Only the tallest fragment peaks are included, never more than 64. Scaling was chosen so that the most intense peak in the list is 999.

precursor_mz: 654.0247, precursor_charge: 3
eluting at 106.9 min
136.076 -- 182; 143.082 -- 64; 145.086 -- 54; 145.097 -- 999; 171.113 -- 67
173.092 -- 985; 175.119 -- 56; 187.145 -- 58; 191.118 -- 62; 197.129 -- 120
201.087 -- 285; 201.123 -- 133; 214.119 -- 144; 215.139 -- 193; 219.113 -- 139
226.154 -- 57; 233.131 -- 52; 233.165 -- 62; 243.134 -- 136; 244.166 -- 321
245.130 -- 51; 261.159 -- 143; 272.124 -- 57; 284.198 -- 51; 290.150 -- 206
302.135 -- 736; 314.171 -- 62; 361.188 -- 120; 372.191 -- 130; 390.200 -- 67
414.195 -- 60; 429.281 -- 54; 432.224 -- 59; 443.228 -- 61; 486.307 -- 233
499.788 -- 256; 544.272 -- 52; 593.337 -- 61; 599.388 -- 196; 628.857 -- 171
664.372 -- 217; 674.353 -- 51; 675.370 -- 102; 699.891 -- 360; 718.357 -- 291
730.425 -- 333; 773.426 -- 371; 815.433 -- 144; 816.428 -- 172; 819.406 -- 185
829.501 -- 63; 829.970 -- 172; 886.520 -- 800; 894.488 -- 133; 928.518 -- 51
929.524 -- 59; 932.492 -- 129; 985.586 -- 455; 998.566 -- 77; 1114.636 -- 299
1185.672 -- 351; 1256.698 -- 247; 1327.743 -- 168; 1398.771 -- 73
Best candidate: TAELFAAAAEVGVMLGGKPK
Est. probability: 99%
Mods: none
Calculated monoisotopic mass: 1959.0499 Da
Precursor error: +1.2 ppm
Share of listed intensity explained: 80%
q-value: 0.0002
Neutral mass: 1959.052 Da
Stretches of unproven order: T1-A2, G17-K18, P19-K20
Assigned peaks: 143.082 internal AA; 145.097 a(2); 171.113 internal LG; 173.092 b(2); 191.118 internal FA-CO; 201.087 internal AE; 214.119 internal AAA; 215.139 internal EL-CO; 219.113 internal FA; 226.154 y(2)-H2O; 233.165 internal LF-CO; 243.134 internal EL; 244.166 y(2); 245.130 internal ML; 261.159 internal LF; 272.124 internal AAE; 290.150 internal FAA; 302.135 b(3); 314.171 internal AEL; 361.188 internal FAAA; 372.191 internal ELF-H2O; 390.200 internal ELF; 429.281 y(4); 486.307 y(5); 544.272 b(5)-H2O; 593.337 y(12)++; 599.388 y(6); 628.857 y(13)++; 664.372 y(14)++; 699.891 y(15)++; 730.425 y(7); 773.426 y(16)++; 829.501 y(8); 829.970 y(17)++; 886.520 y(9); 894.488 y(18)++; 985.586 y(10); 1114.636 y(11); 1185.672 y(12); 1256.698 y(13); 1327.743 y(14); 1398.771 y(15)

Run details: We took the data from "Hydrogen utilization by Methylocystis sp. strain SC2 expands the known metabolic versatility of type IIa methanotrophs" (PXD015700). The material is from Methylocystis hydrogenophila. Sample details: strain: SC2; material: cells. Protease: trypsin. Data were collected on Q Exactive.